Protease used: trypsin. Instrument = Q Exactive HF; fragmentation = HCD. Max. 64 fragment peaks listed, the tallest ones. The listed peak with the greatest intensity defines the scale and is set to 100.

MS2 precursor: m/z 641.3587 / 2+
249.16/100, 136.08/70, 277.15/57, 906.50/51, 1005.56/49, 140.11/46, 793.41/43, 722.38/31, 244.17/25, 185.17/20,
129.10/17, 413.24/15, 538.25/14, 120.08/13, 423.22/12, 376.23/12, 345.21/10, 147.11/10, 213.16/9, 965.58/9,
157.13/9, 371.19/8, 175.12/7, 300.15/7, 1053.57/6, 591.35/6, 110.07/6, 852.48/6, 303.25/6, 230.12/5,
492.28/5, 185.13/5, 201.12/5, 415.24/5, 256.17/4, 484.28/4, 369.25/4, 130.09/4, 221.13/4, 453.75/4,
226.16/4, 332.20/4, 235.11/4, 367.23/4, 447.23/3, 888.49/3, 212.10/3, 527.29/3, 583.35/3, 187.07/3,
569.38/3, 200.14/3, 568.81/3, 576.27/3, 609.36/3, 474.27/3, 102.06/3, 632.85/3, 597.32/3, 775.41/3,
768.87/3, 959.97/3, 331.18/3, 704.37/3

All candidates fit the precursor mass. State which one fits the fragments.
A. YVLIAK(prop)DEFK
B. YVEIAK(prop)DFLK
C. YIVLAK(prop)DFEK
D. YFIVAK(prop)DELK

Final answer: C, YIVLAK(prop)DFEK. Count the b and y ions that match: 8 for A, 1 for B, 10 for C and 1 for D.

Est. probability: 90%
Fragment annotation:
a2 249.16
Imm-Y 136.08
b2 277.15
y7 906.50
y8 1005.56
y6 793.41
y5 722.38
internal IV-28 185.17
y1-18 129.10
y4 538.25
Imm-F 120.08
y3 423.22
b3 376.23
y1 147.11
internal IV 213.16
internal LA-28 157.13
internal AK(prop)D 371.19
internal K(prop)D 300.15
internal LA 185.13
internal AK(prop) 256.17
internal LAK(prop)D 484.28
internal LAK(prop) 369.25
y1-17 130.09
y7(2+) 453.75
internal K(prop)DF 447.23
y7-18 888.49
internal K(prop)DFE 576.27
Imm-E 102.06
prec-17(2+) 632.85
y6-18 775.41